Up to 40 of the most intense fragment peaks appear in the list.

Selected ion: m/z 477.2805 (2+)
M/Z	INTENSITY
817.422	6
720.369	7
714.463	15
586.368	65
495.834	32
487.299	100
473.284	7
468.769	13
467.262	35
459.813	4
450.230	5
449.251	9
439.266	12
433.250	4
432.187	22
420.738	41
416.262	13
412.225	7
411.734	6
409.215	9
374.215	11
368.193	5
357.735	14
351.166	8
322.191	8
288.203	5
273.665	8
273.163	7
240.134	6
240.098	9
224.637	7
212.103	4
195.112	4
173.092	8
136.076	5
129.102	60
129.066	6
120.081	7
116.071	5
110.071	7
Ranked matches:
#1 [Gln->pyro-Glu]-QQKVAQRI - 99%
Modifications: cyclisation to pyroglutamate on the N-terminus
Molecular formula: C41H72N14O12
Theoretical neutral mass: 952.5454 Da
Precursor error: +1.1 ppm
Cleavages seen: 6 of 7
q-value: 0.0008
Protein: Tetratricopeptide repeat protein 33 (TTC33, Q6PID6)
Observed mass: 952.546 Da
Order not fixed by the main ion series: Q1-Q2
Fragment ions:
212.103: a2
240.098: b2
288.203: y2
351.166: b3-NH3
357.735: y6++
368.193: b3
411.734: b7++
416.262: y3
439.266: a4
449.251: b4-H2O
450.230: b4-NH3
467.262: b4
468.769: prec-NH3++
487.299: y4
586.368: y5
714.463: y6

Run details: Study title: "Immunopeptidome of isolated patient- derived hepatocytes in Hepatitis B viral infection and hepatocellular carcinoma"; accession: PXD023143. Species: Homo sapiens. Experimental condition: extract: HLA-I bound peptides (immunoprecipitation). The peptides went into the measurement without being digested by a protease. Spectra were recorded on Orbitrap Fusion Lumos using HCD fragmentation.